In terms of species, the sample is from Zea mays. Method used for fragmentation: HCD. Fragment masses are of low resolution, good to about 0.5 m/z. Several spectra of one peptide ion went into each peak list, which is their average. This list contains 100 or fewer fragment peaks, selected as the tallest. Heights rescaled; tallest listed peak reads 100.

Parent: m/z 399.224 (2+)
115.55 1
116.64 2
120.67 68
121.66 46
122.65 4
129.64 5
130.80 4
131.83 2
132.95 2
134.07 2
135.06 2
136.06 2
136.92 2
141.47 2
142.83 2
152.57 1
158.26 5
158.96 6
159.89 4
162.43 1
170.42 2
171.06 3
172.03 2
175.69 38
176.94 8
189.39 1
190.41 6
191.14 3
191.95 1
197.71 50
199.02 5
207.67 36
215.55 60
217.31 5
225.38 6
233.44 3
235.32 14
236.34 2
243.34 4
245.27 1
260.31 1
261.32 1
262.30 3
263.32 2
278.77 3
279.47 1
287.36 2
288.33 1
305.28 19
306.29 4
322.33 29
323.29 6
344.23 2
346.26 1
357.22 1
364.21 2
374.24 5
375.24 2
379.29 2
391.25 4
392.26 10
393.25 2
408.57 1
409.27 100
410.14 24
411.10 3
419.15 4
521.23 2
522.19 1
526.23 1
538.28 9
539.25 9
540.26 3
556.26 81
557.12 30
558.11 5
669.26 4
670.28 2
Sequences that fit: {"GLAFHPR": 0.75}
Assigned peaks: y3 = 409.27, y4 = 556.26, y4 iso1 = 557.12, y3 iso1 = 410.14, y3-NH3 = 392.26, y4-NH3 = 539.25, y4-H2O = 538.28, y3-H2O = 391.25, y4-NH3 iso1 = 540.26, b2 = 171.06, y3-NH3 iso1 = 393.25